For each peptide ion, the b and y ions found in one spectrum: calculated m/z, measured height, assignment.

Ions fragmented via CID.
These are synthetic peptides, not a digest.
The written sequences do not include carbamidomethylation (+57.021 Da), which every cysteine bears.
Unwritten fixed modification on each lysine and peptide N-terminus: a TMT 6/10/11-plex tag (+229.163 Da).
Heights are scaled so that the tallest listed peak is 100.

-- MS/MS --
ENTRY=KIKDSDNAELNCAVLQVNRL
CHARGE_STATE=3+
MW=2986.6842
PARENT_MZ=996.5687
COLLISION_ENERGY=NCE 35
No.           peak_mz       Height [%]    label
1             350.760       1             b2++
2             402.246       3             y3
3             501.314       4             y4
4             529.389       4             b3++
5             536.800       1             y9++
6             587.428       89            b1
7             593.822       1             y10++
8             629.373       11            y5
9             630.418       5             b5++
10            687.932       100           b6++
11            700.512       4             b2
12            714.885       2             y12++
13            742.457       17            y6
14            744.953       19            b7++
15            750.404       7             y13++
16            780.472       16            b8++
17            807.425       2             y14++
18            841.525       10            y7
19            844.993       33            b9++
20            901.535       23            b10++
21            908.455       7             y16++
22            912.562       11            y8
23            958.556       74            b11++
24            965.968       7             y17++
25            1038.572      10            b12++
26            1057.770      2             b3
27            1072.593      12            y9
28            1074.090      19            b13++
29            1123.625      32            b14++
30            1144.597      5             y18++
31            1172.797      7             b4
32            1180.167      16            b15++
33            1186.636      16            y10
34            1201.139      5             y19++
35            1244.196      12            b16++
36            1293.730      6             b17++
37            1299.720      18            y11
38            1350.751      3             b18++
39            1374.856      3             b6
40            1428.763      7             y12
41            1499.800      5             y13
42            1559.936      1             b8
43            1613.843      26            y14
44            1688.979      1             b9
45            1815.902      17            y16

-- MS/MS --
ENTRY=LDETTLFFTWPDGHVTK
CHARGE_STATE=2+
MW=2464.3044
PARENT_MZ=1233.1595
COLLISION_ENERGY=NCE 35
No.           peak_mz       Height [%]    label
1             376.276       5             y1
2             458.281       19            b2
3             477.323       21            y2
4             576.392       6             y3
5             587.324       15            b3
6             688.371       9             b4
7             713.451       6             y4
8             770.472       72            y5
9             782.411       2             y11++
10            789.419       22            b5
11            885.499       12            y6
12            902.503       44            b6
13            945.467       7             b14++
14            982.552       100           y7
15            995.001       3             b15++
16            1004.523      1             y15++
17            1049.572      45            b7
18            1168.631      51            y8
19            1196.640      41            b8
20            1269.679      32            y9
21            1297.688      25            b9
22            1416.747      31            y10
23            1483.767      10            b10
24            1563.816      35            y11
25            1676.900      9             y12
26            1695.847      30            b12
27            1752.868      1             b13
28            1777.948      5             y13
29            1878.995      5             y14
30            1889.927      5             b14
31            1988.996      2             b15

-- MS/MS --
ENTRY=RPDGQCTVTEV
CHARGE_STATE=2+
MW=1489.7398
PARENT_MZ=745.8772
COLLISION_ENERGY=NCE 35
No.           peak_mz       Height [%]    label
1             348.177       2             y3
2             386.271       12            b1
3             447.245       1             y4
4             472.234       1             b6++
5             483.324       1             b2
6             522.758       3             b7++
7             572.293       12            b8++
8             598.351       100           b3
9             622.816       18            b9++
10            655.372       2             b4
11            687.338       52            b10++
12            708.323       13            y6
13            783.431       3             b5
14            893.403       10            y8
15            1044.509      1             b7
16            1105.483      8             y10
17            1143.578      5             b8
18            1244.625      2             b9

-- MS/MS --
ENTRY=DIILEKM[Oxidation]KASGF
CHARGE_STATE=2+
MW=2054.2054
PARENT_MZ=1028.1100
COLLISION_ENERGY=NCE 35
No.           peak_mz       Height [%]    label
1             345.197       32            b1
2             443.239       1             y6++
3             458.281       16            b2
4             571.365       26            b3
5             585.879       1             b6++
6             621.868       7             y7++
7             659.396       4             b7++
8             684.449       22            b4
9             686.389       32            y8++
10            738.435       14            y5
11            742.931       5             y9++
12            799.473       13            y10++
13            813.492       33            b5
14            838.025       22            b8++
15            856.015       66            y11++
16            873.544       27            b9++
17            885.470       39            y6
18            917.060       52            b10++
19            945.570       100           b11++
20            1170.750      18            b6
21            1242.728      17            y7
22            1317.785      6             b7
23            1371.771      10            y8
24            1484.855      10            y9
25            1597.939      4             y10
26            1711.023      7             y11
27            1833.112      7             b10